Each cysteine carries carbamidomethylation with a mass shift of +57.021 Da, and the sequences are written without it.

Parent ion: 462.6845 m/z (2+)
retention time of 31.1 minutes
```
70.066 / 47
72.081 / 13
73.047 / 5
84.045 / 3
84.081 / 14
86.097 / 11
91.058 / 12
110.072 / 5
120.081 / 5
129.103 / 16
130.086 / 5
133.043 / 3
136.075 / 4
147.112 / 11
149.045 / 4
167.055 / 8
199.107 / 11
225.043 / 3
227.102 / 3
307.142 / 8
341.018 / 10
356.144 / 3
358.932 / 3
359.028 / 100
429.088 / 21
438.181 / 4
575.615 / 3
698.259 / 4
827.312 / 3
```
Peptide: PEEMMCK
Match probability: 0.99
Next best: none found
Mods: only the fixed ones
Chemical formula: C36H61N9O13S3
Calculated monoisotopic mass: 923.3551 Da
Backbone bonds with an ion: 6 of 6
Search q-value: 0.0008
Observed mass: 923.354 Da
Residues whose order the peaks leave open: none
Peak labels: 70.066 = immonium P, 84.045 = immonium E-18, 84.081 = immonium K-17, 129.103 = y1-18, 130.086 = y1-17, 133.043 = immonium C(cam), 147.112 = y1, 199.107 = a2, 227.102 = b2, 307.142 = y2, 356.144 = b3, 438.181 = y3, 698.259 = y5, 827.312 = y6

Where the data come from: Enzyme used for proteolysis: trypsin. The mass spectrometer was Q Exactive Plus.